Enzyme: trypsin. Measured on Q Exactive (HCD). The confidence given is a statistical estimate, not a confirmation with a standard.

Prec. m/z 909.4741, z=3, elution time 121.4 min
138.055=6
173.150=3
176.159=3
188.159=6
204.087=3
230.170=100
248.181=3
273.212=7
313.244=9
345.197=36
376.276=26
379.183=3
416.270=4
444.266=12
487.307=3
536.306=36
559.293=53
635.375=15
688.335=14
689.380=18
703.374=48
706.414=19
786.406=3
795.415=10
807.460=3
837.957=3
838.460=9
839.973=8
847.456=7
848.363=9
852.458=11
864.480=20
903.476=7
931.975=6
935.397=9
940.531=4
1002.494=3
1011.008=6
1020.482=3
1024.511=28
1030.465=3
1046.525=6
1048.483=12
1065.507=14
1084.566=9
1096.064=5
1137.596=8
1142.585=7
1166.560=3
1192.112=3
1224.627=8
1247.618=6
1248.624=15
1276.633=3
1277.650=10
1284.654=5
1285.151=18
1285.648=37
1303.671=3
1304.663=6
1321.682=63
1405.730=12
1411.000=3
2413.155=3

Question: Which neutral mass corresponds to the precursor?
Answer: The value is 2725.400 Da, the product of (m/z − 1.00728) and 3.

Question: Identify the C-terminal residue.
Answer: Lysine (K).

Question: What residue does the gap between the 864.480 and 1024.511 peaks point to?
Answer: The gap equals 160.031 and corresponds to cysteine (C) with carbamidomethylation, which has a residue mass of 160.031.

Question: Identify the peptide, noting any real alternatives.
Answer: (tmt)-DVDEC(cam)SLK(tmt)PSIC(cam)GTAVC(cam)K(tmt)
Confidence in the match: high
Could also be: none close

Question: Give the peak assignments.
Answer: 376.276: y1; 536.306: y2; 635.375: y3; 706.414: y4; 807.460: y5; 864.480: y6; 1024.511: y7; 1137.596: y8; 1224.627: y9; 1321.682: y10; 839.973: y11^2; 1084.566: y15^2; 345.197: b1; 444.266: b2; 559.293: b3; 688.335: b4; 848.363: b5; 935.397: b6; 1048.483: b7; 1405.730: b8; 703.374: b8^2; 795.415: b10^2; 931.975: b12^2; 1011.008: b14^2; 1046.525: b15^2; 1096.064: b16^2; 689.380: y4-17; 847.456: y6-17; 1303.671: y10-18; 1304.663: y10-17; 1030.465: b7-18; 786.406: b10-18^2; 1002.494: b14-17^2; 416.270: a2; 1020.482: a7; 903.476: precursor-18^3; 230.170: tag ion

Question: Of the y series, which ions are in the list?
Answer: y1, y2, y3, y4, y5, y6, y7, y8, y9, y10, y11 and y15.

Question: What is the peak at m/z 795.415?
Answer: What appears at m/z 795.415 is b10^2, namely the first 10 residues (DVDECSLKPS), charge 2+.

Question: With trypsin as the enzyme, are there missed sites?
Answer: Zero missed sites.